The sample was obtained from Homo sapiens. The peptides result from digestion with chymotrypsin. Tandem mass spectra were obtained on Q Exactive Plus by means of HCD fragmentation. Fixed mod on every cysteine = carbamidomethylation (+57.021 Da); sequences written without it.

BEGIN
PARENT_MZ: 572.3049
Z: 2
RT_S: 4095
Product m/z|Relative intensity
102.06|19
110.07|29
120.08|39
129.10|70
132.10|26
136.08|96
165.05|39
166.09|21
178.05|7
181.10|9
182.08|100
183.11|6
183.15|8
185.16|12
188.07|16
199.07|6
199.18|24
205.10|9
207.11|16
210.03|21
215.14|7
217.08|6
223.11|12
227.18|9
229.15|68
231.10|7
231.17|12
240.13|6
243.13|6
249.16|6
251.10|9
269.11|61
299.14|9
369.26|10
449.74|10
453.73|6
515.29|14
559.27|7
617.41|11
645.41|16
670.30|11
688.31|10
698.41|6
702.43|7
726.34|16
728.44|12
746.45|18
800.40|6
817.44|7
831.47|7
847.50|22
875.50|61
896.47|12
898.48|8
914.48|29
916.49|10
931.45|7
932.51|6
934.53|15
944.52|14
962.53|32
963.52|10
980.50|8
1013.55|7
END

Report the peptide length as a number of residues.
Its length is 9 residues.

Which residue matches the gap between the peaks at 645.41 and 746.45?
Delta = 101.04; match: threonine (T) (residue mass 101.05).

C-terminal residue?
Y, tyrosine.

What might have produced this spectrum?
VLRYLTESY
How sure: 99%

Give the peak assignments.
102.06 (imm. E), 136.08 (imm. Y), 182.08 (y1), 185.16 (a2), 251.10 (y2-H2O), 269.11 (y2), 369.26 (b3), 617.41 (a5), 645.41 (b5), 728.44 (b6-H2O), 746.45 (b6), 847.50 (a7), 875.50 (b7), 931.45 (y7), 934.53 (a8), 944.52 (b8-H2O), 962.53 (b8)